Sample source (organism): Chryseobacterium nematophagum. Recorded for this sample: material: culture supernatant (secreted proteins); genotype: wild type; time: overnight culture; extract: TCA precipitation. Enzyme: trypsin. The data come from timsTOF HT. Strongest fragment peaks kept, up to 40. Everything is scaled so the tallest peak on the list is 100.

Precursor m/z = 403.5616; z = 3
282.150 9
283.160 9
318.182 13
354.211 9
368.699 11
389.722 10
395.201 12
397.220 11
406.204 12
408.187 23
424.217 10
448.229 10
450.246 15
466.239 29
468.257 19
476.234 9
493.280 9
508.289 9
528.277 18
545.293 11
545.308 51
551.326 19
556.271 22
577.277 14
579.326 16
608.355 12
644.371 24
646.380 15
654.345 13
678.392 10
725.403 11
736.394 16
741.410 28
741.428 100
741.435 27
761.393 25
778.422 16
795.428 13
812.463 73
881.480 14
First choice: PNGKAPVNINGK [firm]
Monoisotopic mass: 1207.6673 Da; Bonds covered: 6 of 11; Measured neutral mass: 1207.663 Da; Termini: one end was not made by the enzyme; Order taken from the database: P1-K4, N10-K12
Annotation: 283.16 -> b6++ | 318.18 -> y3 | 354.21 -> int GKAP | 397.22 -> b4 | 450.25 -> b5-H2O | 468.26 -> b5 | 528.28 -> y5-NH3 | 545.31 -> y5 | 644.37 -> y6 | 741.43 -> y7 | 761.39 -> b8-NH3 | 778.42 -> b8 | 795.43 -> y8-NH3 | 812.46 -> y8